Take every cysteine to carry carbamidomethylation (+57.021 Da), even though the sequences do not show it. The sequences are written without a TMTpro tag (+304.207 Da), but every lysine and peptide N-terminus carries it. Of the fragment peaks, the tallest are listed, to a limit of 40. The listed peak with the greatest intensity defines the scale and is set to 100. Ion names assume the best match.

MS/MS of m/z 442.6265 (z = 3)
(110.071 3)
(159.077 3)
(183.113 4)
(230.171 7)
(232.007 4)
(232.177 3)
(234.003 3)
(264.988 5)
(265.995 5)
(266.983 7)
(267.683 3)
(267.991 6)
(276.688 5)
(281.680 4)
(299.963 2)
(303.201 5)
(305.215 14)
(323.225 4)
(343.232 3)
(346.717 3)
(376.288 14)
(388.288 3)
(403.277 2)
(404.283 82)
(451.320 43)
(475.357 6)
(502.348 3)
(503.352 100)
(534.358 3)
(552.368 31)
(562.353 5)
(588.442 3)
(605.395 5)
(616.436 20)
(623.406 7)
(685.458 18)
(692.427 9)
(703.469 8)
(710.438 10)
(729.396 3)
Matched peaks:
159.077: internal SA
267.683: y2-H2O^2
276.688: y2^2
303.201: y3-H2O^2
305.215: intact tag
346.717: y4-H2O^2
376.288: a1
404.283: b1
451.320: y1
475.357: a2
503.352: b2
534.358: y2-H2O
552.368: y2
588.442: a3
605.395: y3-H2O
616.436: b3
623.406: y3
685.458: b4-H2O
692.427: y4-H2O
703.469: b4
710.438: y4
Possible identities:
- VVISATK: 99%
PTMs: only the fixed ones | Chemical formula: C48[13C]14H110N10[15N]4O16 | Monoisotopic mass: 1324.8575 Da | Mass error: +0.1 ppm | Share of listed intensity explained: 84% | Backbone bonds with an ion: 6 of 6 | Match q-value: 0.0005 | Species: Mus musculus | Neutral mass: 1324.858 Da | Order taken from the database: none

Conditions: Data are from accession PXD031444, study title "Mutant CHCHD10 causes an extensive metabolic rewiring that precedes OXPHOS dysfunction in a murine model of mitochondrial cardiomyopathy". The sample analysed here came from Mus musculus. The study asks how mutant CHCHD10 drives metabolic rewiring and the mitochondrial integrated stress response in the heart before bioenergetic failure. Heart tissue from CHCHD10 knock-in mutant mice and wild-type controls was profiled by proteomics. Experimental condition: material: heart. Proteolysis was carried out with trypsin. Fragment spectra were generated by HCD and measured on Orbitrap Fusion Lumos.